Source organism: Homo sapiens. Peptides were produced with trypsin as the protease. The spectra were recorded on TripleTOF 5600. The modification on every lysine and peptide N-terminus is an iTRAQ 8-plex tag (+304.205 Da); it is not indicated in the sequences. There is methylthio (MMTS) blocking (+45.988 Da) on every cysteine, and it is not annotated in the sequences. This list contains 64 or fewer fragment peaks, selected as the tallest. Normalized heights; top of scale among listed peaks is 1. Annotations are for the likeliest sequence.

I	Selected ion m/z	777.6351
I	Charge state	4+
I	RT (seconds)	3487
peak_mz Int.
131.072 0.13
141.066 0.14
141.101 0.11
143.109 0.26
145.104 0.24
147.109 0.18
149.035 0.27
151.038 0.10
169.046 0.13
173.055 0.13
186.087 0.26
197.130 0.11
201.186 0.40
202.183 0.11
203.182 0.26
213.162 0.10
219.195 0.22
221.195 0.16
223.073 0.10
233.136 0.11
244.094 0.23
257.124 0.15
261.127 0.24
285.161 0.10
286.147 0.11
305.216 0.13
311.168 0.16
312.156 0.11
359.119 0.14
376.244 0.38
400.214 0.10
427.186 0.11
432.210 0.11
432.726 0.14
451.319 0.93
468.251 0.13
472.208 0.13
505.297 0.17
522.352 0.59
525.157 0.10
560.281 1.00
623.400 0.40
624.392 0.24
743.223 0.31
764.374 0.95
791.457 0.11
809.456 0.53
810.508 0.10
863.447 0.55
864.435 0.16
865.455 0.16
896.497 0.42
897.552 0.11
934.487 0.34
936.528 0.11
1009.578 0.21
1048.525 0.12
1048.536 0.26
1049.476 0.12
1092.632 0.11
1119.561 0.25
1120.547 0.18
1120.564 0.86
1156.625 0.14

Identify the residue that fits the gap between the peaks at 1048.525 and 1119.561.
Observed difference: 71.036. Matching residue: alanine (A). Residue mass: 71.037.

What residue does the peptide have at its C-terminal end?
Lysine (K).

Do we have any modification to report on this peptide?
Yes. Mods: oxidation on M18.

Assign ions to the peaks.
244.094 -> int. DGA, 257.124 -> int. ANA, 359.119 -> int. DGAD, 376.244 -> b1, 451.319 -> y1, 505.297 -> b2, 522.352 -> y2, 623.400 -> y3, 764.374 -> b5, 791.457 -> y5-18, 809.456 -> y5, 863.447 -> b6, 896.497 -> y6, 934.487 -> b7, 1009.578 -> y7, 1048.525 -> b8, 1119.561 -> b9, 1156.625 -> y8

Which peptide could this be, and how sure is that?
1. AEGSDVANAVLDGADCIM[Oxidation]LSGETAK (firm)

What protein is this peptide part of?
Pyruvate kinase PKM (PKM, P14618), residues 343 to 367.

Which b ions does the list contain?
b1, b2, b5, b6, b7, b8 and b9.

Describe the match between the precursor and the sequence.
Calc. m/z 777.6343, error +1.0 ppm.

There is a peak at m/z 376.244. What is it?
For m/z 376.244, the assignment is b1: the first residue (A), charge 1+.